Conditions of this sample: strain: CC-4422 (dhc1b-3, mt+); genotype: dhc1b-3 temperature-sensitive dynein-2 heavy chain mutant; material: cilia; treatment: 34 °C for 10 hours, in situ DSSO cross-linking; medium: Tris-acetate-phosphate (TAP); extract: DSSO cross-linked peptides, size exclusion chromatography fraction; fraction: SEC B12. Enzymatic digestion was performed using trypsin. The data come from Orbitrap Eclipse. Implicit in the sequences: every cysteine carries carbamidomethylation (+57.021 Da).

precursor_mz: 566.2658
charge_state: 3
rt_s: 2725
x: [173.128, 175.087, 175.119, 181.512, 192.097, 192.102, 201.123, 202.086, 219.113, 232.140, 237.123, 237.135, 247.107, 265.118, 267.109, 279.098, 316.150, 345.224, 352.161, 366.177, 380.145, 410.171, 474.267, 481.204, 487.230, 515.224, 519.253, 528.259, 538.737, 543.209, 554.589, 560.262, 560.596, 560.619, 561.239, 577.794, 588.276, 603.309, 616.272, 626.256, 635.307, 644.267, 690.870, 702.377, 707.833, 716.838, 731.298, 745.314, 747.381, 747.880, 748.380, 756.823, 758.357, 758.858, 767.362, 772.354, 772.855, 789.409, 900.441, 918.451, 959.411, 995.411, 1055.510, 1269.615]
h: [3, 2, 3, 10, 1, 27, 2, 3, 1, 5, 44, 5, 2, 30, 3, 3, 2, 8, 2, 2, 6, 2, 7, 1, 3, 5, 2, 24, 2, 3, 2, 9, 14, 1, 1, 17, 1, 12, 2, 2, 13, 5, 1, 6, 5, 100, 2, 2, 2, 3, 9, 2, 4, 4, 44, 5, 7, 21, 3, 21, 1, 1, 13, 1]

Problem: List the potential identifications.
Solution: YTYDVHESVEELGR (99%)

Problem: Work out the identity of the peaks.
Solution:
m/z 175.119: y1
m/z 232.140: y2
m/z 237.123: a2
m/z 237.135: VH internal
m/z 247.107: b2-18
m/z 265.118: b2
m/z 267.109: HE internal
m/z 279.098: YD internal
m/z 316.150: ESV internal
m/z 345.224: y3
m/z 352.161: DVH internal
m/z 366.177: VHE internal
m/z 380.145: TYD internal
m/z 410.171: b3-18
m/z 474.267: y4
m/z 481.204: DVHE internal
m/z 515.224: YDVH internal
m/z 519.253: y9-18^2
m/z 528.259: y9^2
m/z 538.737: b9-18^2
m/z 543.209: b4
m/z 560.262: p-18^3
m/z 560.596: p-18^3+i
m/z 577.794: y10^2
m/z 603.309: y5
m/z 635.307: y11^2
m/z 702.377: y6
m/z 707.833: y12-18^2
m/z 716.838: y12^2
m/z 758.357: y13-18^2
m/z 758.858: y13-18^2+i
m/z 767.362: y13^2
m/z 789.409: y7
m/z 900.441: y8-18
m/z 918.451: y8
m/z 995.411: b8
m/z 1055.510: y9
m/z 1269.615: y11

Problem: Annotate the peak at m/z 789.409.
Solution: The ion at m/z 789.409 is y7, corresponding to the last 7 residues (SVEELGR), charge 1+.

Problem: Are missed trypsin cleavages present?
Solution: No site was missed.